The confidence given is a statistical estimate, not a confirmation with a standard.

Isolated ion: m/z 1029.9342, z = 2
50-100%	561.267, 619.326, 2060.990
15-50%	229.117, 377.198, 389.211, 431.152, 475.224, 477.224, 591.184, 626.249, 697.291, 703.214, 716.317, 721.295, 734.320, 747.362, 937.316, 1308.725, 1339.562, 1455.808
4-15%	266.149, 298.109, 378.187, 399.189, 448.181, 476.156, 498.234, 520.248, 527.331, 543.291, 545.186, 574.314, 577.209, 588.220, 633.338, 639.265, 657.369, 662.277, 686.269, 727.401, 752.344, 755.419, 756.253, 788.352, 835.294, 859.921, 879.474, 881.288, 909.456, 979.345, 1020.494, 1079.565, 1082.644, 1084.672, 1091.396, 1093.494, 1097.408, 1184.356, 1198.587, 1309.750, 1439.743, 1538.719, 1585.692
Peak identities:
y2-NH3: 229.117
b3: 389.211
internal-MC[+57.0215]PS: 476.156
b4: 520.248
y5: 561.267
b5: 619.326
y6: 721.295
y7-NH3: 835.294
b9: 1093.494
Putative peptide: LQFMVQGC[+57.0215]ENMC[+57.0215]PSMNL
Estimated confidence: 85%
Formula: C84H135N23O27S5 | Cleavages seen: 6 of 16 | Species: Mus musculus | Precursor neutral mass: 2057.854 Da | Residues the ladder does not order: L1-F3, Q6-E9, N10-M11, P13-L17

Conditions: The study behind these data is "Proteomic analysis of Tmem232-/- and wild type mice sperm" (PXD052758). Source organism: Mus musculus. Sample details: material: sperm from caudal epididymis; time: 8 weeks old; multiplexed genotypes: Tmem232 knockout and wild type. Protease: trypsin. The instrument used was timsTOF Pro. These are deconvoluted peaks, so an ion of higher charge, the precursor included, can appear at its 1+ m/z.